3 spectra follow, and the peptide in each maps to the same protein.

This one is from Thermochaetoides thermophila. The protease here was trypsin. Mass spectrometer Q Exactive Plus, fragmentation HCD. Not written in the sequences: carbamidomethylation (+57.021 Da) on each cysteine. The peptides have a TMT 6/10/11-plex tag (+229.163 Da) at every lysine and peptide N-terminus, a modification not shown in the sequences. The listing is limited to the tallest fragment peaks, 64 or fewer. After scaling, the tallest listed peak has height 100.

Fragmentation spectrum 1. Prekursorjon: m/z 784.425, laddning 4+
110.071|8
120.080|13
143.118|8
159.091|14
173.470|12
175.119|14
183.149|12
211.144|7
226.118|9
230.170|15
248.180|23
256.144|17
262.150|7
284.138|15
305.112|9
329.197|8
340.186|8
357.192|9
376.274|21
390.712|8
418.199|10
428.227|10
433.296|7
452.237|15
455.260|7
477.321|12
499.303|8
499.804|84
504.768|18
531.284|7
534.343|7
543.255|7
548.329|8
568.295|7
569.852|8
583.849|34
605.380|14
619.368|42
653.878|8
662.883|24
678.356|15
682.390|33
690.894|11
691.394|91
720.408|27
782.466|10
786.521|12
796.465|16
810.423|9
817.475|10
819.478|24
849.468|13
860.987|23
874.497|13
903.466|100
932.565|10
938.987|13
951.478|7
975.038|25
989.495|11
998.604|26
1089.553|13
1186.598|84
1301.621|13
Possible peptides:
1) KGAAPDPAASGPLELDPWPQFIQDR (0.90)
Fragment ions:
110.071|8 [?]
120.080|13 [immonium F]
143.118|8 [?]
159.091|14 [immonium W]
173.470|12 [?]
175.119|14 [y1]
183.149|12 [internal-PL-CO]
211.144|7 [internal-PL]
226.118|9 [internal-PQ]
230.170|15 [whole tag]
248.180|23 [?]
256.144|17 [internal-PW-CO]
262.150|7 [?]
284.138|15 [internal-PW]
305.112|9 [?]
329.197|8 [?]
340.186|8 [internal-PLE]
357.192|9 [?]
376.274|21 [?]
390.712|8 [?]
418.199|10 [?]
428.227|10 [?]
433.296|7 [?]
452.237|15 [y7(2+)]
455.260|7 [?]
477.321|12 [?]
499.303|8 [?]
499.804|84 [b6(2+)]
504.768|18 [?]
531.284|7 [y4]
534.343|7 [?]
543.255|7 [?]
548.329|8 [b7(2+)]
568.295|7 [internal-PLELD]
569.852|8 [?]
583.849|34 [b8(2+)]
605.380|14 [?]
619.368|42 [b9(2+)]
653.878|8 [b10-H2O(2+)]
662.883|24 [b10(2+)]
678.356|15 [y5]
682.390|33 [b11-H2O(2+)]
690.894|11 [?]
691.394|91 [b11(2+)]
720.408|27 [?]
782.466|10 [?]
786.521|12 [b4]
796.465|16 [b13(2+)]
810.423|9 [?]
817.475|10 [?]
819.478|24 [?]
849.468|13 [?]
860.987|23 [b14(2+)]
874.497|13 [?]
903.466|100 [y7]
932.565|10 [?]
938.987|13 [?]
951.478|7 [?]
975.038|25 [b16(2+)]
989.495|11 [?]
998.604|26 [b6]
1089.553|13 [y8]
1186.598|84 [y9]
1301.621|13 [y10]

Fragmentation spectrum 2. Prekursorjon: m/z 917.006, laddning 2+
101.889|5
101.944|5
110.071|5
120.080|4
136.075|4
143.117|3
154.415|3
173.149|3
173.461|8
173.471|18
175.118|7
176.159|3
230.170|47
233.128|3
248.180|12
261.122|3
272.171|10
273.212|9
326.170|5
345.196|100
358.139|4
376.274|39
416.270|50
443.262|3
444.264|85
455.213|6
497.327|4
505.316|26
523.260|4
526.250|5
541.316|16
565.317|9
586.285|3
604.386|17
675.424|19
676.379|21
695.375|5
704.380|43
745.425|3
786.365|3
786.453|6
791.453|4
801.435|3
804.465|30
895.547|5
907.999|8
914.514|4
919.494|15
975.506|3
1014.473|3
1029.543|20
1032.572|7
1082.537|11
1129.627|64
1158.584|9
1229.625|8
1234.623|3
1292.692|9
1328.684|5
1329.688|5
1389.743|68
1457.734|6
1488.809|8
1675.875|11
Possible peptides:
1) DVPYPLDEAVEK (0.99)
Fragment ions:
101.889|5 [?]
101.944|5 [?]
110.071|5 [?]
120.080|4 [?]
136.075|4 [immonium Y]
143.117|3 [?]
154.415|3 [?]
173.149|3 [?]
173.461|8 [?]
173.471|18 [?]
175.118|7 [?]
176.159|3 [?]
230.170|47 [whole tag]
233.128|3 [internal-PY-CO]
248.180|12 [?]
261.122|3 [internal-PY]
272.171|10 [?]
273.212|9 [?]
326.170|5 [internal-PLD]
345.196|100 [b1]
358.139|4 [?]
376.274|39 [y1]
416.270|50 [a2]
443.262|3 [?]
444.264|85 [b2]
455.213|6 [internal-PLDE]
497.327|4 [?]
505.316|26 [y2]
523.260|4 [?]
526.250|5 [internal-PLDEA]
541.316|16 [b3]
565.317|9 [y8(2+)]
586.285|3 [internal-PYPLD]
604.386|17 [y3]
675.424|19 [y4]
676.379|21 [?]
695.375|5 [y10(2+)]
704.380|43 [b4]
745.425|3 [?]
786.365|3 [?]
786.453|6 [y5-H2O]
791.453|4 [?]
801.435|3 [b5]
804.465|30 [y5]
895.547|5 [?]
907.999|8 [precursor-H2O(2+)]
914.514|4 [b6]
919.494|15 [y6]
975.506|3 [?]
1014.473|3 [?]
1029.543|20 [b7]
1032.572|7 [y7]
1082.537|11 [?]
1129.627|64 [y8]
1158.584|9 [b8]
1229.625|8 [b9]
1234.623|3 [?]
1292.692|9 [y9]
1328.684|5 [b10]
1329.688|5 [b10 iso1]
1389.743|68 [y10]
1457.734|6 [b11]
1488.809|8 [y11]
1675.875|11 [?]

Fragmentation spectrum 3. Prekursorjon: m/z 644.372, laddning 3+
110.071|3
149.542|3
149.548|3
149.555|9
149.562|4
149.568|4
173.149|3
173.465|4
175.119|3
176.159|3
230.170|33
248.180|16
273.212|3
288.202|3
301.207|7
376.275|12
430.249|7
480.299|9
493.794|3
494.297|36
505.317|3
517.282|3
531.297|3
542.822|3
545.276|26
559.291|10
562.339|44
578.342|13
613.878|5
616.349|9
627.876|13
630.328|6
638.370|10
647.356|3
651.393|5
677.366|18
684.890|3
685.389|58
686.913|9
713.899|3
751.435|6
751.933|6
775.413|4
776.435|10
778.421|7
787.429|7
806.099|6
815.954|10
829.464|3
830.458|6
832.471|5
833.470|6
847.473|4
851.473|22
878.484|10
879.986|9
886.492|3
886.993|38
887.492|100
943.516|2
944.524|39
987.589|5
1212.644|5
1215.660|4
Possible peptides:
1) AEEAKPAVDGEK (0.99)
Fragment ions:
110.071|3 [?]
149.542|3 [?]
149.548|3 [?]
149.555|9 [?]
149.562|4 [?]
149.568|4 [?]
173.149|3 [?]
173.465|4 [?]
175.119|3 [?]
176.159|3 [?]
230.170|33 [whole tag]
248.180|16 [?]
273.212|3 [a1]
288.202|3 [?]
301.207|7 [b1]
376.275|12 [y1]
430.249|7 [b2]
480.299|9 [?]
493.794|3 [?]
494.297|36 [b5(2+)]
505.317|3 [y2]
517.282|3 [?]
531.297|3 [a3]
542.822|3 [b6(2+)]
545.276|26 [?]
559.291|10 [b3]
562.339|44 [y3]
578.342|13 [b7(2+)]
613.878|5 [?]
616.349|9 [?]
627.876|13 [b8(2+)]
630.328|6 [b4]
638.370|10 [precursor-H2O(3+)]
647.356|3 [?]
651.393|5 [y8(2+)]
677.366|18 [y4]
684.890|3 [?]
685.389|58 [b9(2+)]
686.913|9 [y9(2+)]
713.899|3 [b10(2+)]
751.435|6 [y10(2+)]
751.933|6 [y10(2+) iso1]
775.413|4 [?]
776.435|10 [y5]
778.421|7 [b11(2+)]
787.429|7 [?]
806.099|6 [?]
815.954|10 [y11(2+)]
829.464|3 [y6-H2O]
830.458|6 [?]
832.471|5 [?]
833.470|6 [?]
847.473|4 [y6]
851.473|22 [?]
878.484|10 [?]
879.986|9 [?]
886.492|3 [?]
886.993|38 [?]
887.492|100 [?]
943.516|2 [?]
944.524|39 [y7]
987.589|5 [b5]
1212.644|5 [?]
1215.660|4 [?]

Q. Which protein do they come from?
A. threonine--tRNA ligase (CTHT_0048800, G0SB41, Chaetomium thermophilum).

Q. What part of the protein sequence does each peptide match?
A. KGAAPDPAASGPLELDPWPQFIQDR (25-49), AEEAKPAVDGEK (595-606), DVPYPLDEAVEK (747-758).

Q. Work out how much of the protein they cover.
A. 6% of the protein: 49 of 788 residues.